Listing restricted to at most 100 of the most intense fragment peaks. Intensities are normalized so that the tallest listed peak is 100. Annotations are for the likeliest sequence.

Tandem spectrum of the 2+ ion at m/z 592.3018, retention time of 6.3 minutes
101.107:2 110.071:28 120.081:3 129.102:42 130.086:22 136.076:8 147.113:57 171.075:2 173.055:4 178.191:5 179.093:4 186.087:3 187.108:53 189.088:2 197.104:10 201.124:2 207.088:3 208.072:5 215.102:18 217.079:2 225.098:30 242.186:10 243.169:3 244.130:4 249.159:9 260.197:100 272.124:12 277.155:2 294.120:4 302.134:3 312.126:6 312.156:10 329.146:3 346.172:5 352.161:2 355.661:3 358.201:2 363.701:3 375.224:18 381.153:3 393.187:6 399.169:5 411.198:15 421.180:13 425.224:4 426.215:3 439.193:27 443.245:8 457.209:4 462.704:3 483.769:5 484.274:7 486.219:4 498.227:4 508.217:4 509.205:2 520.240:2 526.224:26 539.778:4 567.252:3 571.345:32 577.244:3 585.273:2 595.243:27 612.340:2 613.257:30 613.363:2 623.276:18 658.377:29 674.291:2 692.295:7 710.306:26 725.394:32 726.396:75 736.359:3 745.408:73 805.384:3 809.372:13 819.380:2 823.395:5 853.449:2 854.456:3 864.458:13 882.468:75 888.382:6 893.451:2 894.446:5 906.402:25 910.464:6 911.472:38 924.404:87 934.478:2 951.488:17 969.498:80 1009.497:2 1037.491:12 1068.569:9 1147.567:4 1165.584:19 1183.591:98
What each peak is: [(147.113, "y1"), (260.197, "y2"), (375.224, "y3"), (571.345, "y5"), (658.377, "y6"), (745.408, "y7"), (882.468, "y8"), (969.498, "y9"), (1068.569, "y10"), (215.102, "b2"), (302.134, "b3"), (439.193, "b4"), (526.224, "b5"), (613.257, "b6"), (710.306, "b7"), (355.661, "b7++"), (809.372, "b8"), (924.404, "b9"), (462.704, "b9++"), (1037.491, "b10"), (129.102, "y1-H2O"), (130.086, "y1-NH3"), (242.186, "y2-H2O"), (243.169, "y2-NH3"), (358.201, "y3-NH3"), (864.458, "y8-H2O"), (951.488, "y9-H2O"), (421.180, "b4-H2O"), (508.217, "b5-H2O"), (595.243, "b6-H2O"), (692.295, "b7-H2O"), (906.402, "b9-H2O"), (187.108, "a2"), (411.198, "a4"), (498.227, "a5"), (1009.497, "a10"), (1183.591, "precursor"), (197.104, "internal SH-CO"), (207.088, "internal SH-H2O"), (225.098, "internal SH"), (272.124, "internal SSP"), (312.156, "internal PVD"), (101.107, "K immonium"), (110.071, "H immonium")]
Assignment: DVSHSSPVDLK, probability 0.99
Mods: none
Elemental formula: C50H82N14O19
Mass error: +0.8 ppm
Explained intensity: 76%
Bonds covered: 10 of 10
Measured neutral mass: 1182.589 Da

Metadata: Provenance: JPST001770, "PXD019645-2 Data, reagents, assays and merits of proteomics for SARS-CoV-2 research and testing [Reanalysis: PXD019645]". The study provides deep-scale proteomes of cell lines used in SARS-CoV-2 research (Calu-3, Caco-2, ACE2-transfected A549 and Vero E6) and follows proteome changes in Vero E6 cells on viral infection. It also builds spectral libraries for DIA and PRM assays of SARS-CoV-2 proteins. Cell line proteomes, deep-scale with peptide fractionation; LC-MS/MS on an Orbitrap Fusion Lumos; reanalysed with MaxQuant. Proteolysis: trypsin. Acquisition instrument: Orbitrap Fusion Lumos.